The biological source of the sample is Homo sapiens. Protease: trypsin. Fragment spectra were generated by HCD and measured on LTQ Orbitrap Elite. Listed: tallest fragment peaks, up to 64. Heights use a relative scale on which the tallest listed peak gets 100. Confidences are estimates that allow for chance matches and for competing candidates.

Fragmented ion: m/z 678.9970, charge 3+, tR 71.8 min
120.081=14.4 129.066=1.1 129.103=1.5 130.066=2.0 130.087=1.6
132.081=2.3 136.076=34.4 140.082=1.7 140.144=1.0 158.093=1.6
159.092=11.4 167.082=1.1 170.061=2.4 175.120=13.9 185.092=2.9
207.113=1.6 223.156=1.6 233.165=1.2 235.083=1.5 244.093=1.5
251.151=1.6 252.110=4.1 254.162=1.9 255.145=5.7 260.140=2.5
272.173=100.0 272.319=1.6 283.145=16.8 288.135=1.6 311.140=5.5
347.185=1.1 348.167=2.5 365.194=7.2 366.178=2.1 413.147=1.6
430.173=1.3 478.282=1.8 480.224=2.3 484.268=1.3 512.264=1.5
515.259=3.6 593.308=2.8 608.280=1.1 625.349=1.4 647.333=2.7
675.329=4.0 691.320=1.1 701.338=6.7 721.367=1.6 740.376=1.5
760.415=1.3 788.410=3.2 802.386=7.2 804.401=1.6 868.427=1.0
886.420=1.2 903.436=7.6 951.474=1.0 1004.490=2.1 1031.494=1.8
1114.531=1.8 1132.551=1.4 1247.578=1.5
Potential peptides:
1. YFLNHIDQTTTWQDPR | 99%
Mass error: +4.7 ppm | Matched intensity: 87% | Bonds covered: 11 of 15 | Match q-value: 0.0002 | Source protein: Transcriptional coactivator YAP1 (YAP1, P46937) | Precursor neutral mass: 2033.969 Da
Assignments: 272.173 y2; 136.076 Y immonium; 283.145 a2; 120.081 F immonium; 175.120 y1; 159.092 W immonium; 903.436 b7; 802.386 y6; 365.194 int. LNH; 701.338 y5; 255.145 y2-NH3; 311.140 b2; 252.110 int. NH; 675.329 b5; 515.259 y4; 788.410 b6; 647.333 a5; 260.140 int. TW-CO; 480.224 int. NHID; 1004.490 y8; 366.178 int. HID; 254.162 y2-H2O; 1031.494 b8; 1114.531 b9-H2O; 478.282 int. LNHI; 223.156 int. HI-CO; 251.151 int. HI; 158.093 y1-NH3; 288.135 int. TW; 244.093 int. DQ; 1247.578 y10; 512.264 int. FLNH; 1132.551 b9; 760.415 a6; 430.173 int. WQD; 886.420 b7-NH3